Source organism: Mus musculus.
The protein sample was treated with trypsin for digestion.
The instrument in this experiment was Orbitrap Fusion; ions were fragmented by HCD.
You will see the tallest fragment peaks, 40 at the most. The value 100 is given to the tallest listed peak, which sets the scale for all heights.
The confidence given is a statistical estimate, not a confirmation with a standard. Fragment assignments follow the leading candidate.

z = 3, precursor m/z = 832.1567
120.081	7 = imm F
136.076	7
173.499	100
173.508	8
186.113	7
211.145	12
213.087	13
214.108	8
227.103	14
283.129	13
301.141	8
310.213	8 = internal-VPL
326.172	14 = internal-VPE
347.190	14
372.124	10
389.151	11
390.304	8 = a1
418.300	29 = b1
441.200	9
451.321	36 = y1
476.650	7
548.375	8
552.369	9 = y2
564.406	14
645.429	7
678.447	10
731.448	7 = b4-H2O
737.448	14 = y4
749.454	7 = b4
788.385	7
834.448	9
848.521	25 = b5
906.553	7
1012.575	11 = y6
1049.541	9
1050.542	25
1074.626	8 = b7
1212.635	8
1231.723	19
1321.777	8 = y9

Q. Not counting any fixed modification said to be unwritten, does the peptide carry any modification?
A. Yes, report a TMTpro tag on the N-terminus and a TMTpro tag on K17.

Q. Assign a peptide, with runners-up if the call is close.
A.
1) [+304.2071]-IPFSVPEVPLVFQGQTK[+304.2071] 99%

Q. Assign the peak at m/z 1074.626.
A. The annotation at m/z 1074.626 is b7, which stands for the first 7 residues (IPFSVPE), charge 1+.

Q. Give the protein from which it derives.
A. Interferon-induced 35 kDa protein homolog (Ifi35, Q9D8C4), residues 41 to 57.

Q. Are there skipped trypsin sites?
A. Missed cleavages: none.

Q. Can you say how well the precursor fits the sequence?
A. Against the calculated m/z of 832.1570, the error is -0.4 ppm.